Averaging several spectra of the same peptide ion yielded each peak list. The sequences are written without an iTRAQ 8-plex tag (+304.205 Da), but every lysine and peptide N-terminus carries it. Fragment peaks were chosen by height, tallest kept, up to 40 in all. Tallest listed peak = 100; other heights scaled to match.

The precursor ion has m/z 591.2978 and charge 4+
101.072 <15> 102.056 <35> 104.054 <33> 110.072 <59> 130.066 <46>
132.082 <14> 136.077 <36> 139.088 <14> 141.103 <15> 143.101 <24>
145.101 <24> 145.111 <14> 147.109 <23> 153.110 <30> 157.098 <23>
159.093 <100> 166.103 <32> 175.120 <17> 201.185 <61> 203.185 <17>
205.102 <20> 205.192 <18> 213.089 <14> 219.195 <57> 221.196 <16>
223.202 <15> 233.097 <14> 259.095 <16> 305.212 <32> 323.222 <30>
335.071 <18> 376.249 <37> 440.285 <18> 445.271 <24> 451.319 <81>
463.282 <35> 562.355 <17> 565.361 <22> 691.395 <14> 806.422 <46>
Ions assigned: 451.319 = y_1 +K, 565.361 = y_2 +N, 376.249 = b_1 +A, 463.282 = b_2 +S, 562.355 = b_3 +V, 691.395 = b_4 +E, 806.422 = b_5 +D, 445.271 = b_2-H2O, 102.056 = Imm-E, 104.054 = Imm-M, 159.093 = Imm-W, 305.212 = intact tag
Suggested sequence: ASVEDWETMIDTN[+0.9840]NK, 90% or ASVEDWETMIDTNN[+0.9840]K, 10%
Too few site-determining ions to place the modification firmly.
Calculated mass: 2361.1620 Da
Matched intensity: 40%
Bond coverage: 7 of 14
Taxon: Escherichia coli

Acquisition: Sample source (organism): Escherichia coli. Fragmentation: HCD.